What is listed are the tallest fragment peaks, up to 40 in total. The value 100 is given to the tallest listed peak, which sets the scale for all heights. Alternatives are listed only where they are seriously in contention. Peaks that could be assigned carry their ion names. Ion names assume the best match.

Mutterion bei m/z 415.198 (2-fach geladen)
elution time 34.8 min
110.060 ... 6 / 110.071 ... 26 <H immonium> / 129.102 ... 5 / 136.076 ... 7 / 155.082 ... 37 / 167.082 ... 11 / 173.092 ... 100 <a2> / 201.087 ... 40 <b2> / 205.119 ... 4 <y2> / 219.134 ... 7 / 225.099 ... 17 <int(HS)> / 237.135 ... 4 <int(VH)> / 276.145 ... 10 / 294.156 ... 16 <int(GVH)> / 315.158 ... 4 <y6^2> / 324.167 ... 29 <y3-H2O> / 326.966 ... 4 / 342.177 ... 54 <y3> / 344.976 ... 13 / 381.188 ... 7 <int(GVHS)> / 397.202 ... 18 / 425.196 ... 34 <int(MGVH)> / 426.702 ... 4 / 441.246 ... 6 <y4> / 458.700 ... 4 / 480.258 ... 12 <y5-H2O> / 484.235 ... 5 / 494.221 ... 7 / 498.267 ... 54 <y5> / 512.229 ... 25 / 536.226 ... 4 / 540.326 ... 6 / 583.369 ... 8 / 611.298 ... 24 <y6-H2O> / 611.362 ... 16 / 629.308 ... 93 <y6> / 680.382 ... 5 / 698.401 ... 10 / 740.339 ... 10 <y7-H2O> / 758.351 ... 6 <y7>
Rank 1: AEMGVHSV
Confidence: firm
PTMs: none
Chemical formula: C34H56N10O12S
Intensity explained: 72%
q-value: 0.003
Organism: Homo sapiens
Precursor neutral mass: 828.381 Da
Residues whose order the peaks leave open: S7-V8

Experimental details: Organism(s): Homo sapiens. Sample details: material: primary tumor tissue (large intestine); clinical group: colorectal adenocarcinoma; extract: HLA class I peptides (W6/32 immunoprecipitation). Protease: none. For these measurements the instrument was Orbitrap Ascend.